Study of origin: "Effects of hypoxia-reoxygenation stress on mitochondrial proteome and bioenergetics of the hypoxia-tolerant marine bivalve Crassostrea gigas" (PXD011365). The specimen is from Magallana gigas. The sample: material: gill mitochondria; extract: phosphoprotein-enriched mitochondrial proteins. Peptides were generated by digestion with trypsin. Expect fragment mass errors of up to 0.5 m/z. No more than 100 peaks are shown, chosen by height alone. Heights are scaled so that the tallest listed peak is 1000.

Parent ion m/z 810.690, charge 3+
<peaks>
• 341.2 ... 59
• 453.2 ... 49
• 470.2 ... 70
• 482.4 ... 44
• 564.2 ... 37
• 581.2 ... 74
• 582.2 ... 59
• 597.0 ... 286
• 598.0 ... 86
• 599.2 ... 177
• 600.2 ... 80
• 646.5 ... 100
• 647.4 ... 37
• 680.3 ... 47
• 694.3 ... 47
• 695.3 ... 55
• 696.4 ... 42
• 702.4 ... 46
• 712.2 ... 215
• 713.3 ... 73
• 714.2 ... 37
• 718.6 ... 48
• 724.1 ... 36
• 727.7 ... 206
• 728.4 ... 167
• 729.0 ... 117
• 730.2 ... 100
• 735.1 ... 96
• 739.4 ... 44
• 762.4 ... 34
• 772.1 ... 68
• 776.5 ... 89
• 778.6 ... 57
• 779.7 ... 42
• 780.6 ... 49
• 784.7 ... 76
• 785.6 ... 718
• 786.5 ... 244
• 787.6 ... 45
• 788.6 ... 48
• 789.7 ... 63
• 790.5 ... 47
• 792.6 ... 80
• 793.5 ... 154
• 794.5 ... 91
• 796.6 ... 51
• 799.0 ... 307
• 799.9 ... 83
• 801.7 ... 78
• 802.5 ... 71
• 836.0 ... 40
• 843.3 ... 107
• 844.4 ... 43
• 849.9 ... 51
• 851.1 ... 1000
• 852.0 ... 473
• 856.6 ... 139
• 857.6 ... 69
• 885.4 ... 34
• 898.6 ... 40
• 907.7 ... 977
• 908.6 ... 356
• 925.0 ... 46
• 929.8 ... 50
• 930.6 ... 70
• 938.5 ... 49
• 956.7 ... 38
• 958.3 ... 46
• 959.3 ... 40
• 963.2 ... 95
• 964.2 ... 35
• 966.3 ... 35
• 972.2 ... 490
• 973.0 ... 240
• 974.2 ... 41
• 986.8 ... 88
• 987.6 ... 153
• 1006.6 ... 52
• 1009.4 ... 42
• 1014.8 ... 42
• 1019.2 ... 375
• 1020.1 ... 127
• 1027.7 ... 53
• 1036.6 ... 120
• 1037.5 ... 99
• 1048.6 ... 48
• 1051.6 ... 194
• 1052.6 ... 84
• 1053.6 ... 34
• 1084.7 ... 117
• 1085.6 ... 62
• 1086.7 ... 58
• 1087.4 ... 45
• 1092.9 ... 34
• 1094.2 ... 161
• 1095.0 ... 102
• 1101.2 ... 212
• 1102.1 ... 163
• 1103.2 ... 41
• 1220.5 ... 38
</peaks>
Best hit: ENDEELMDYVTQHVYGQMTK
Certainty: 99%
Not ruled out: n/a
Formula: C103H156N26O38S2
Explained intensity: 40%
Bonds covered: 10 of 19
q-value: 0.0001
Measured neutral mass: 2429.048 Da
Annotation: 564.2 y5, 597.0 y10²⁺, 646.5 y11²⁺, 727.7 y12²⁺, 785.6 y13²⁺, 851.1 y14²⁺, 907.7 y15²⁺, 972.2 y16²⁺, 1036.6 y17²⁺, 1094.2 y18²⁺, 776.5 y13-H2O²⁺, 470.2 b4-H2O, 599.2 b5-H2O, 712.2 b6-H2O, 843.3 b7-H2O or b14-H2O²⁺, 963.2 y8 or y16-H2O²⁺